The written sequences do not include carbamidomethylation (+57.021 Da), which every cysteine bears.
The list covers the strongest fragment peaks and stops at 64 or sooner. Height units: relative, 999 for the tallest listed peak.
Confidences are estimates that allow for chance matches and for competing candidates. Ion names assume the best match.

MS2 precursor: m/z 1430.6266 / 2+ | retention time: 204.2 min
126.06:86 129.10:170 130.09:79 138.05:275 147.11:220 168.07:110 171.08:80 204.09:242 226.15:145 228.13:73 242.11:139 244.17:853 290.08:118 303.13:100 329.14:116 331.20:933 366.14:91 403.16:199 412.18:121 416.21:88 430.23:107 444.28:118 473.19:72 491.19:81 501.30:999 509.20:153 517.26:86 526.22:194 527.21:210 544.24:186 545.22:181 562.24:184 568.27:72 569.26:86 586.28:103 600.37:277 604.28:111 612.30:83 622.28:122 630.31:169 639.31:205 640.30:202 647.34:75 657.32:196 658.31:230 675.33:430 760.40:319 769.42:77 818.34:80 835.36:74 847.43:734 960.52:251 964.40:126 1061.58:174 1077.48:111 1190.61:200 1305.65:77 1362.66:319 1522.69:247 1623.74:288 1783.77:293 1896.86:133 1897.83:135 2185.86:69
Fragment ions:
* 501.30 = y5
* 331.20 = y3
* 244.17 = y2
* 847.43 = y8
* 675.33 = b7
* 760.40 = y7
* 1362.66 = y13
* 1783.77 = y16
* 1623.74 = y15
* 600.37 = y6
* 960.52 = y9
* 1522.69 = y14
* 658.31 = b7-NH3
* 147.11 = y1
* 1190.61 = y11
* 403.16 = internal ICE
* 657.32 = b7-H2O
* 544.24 = b6-H2O
* 562.24 = b6
* 545.22 = b6-NH3
* 1061.58 = y10
* 129.10 = y1-H2O
* 226.15 = y2-H2O
* 242.11 = b3-H2O
* 1896.86 = y17
* 964.40 = b9
* 444.28 = y4
* 290.08 = internal CE
* 329.14 = b4-H2O
* 1077.48 = b10
* 303.13 = internal STN
* 416.21 = internal STNI
* 818.34 = b8-NH3
* 130.09 = y1-NH3
* 835.36 = b8
* 228.13 = internal NI
Matches:
1) ASTSTNICELCTCGDETLSCVGLSPK: 99%
Modifications: only the fixed ones
Molecular formula: C113H190N32O46S4
Monoisotopic mass: 2859.2395 Da
Precursor mass error: -0.3 ppm
Intensity explained: 73%
Backbone bonds with an ion: 19 of 25
Taxon: Homo sapiens

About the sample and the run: The analysed material came from Homo sapiens. The protein sample was treated with trypsin for digestion. Fragmentation method: HCD.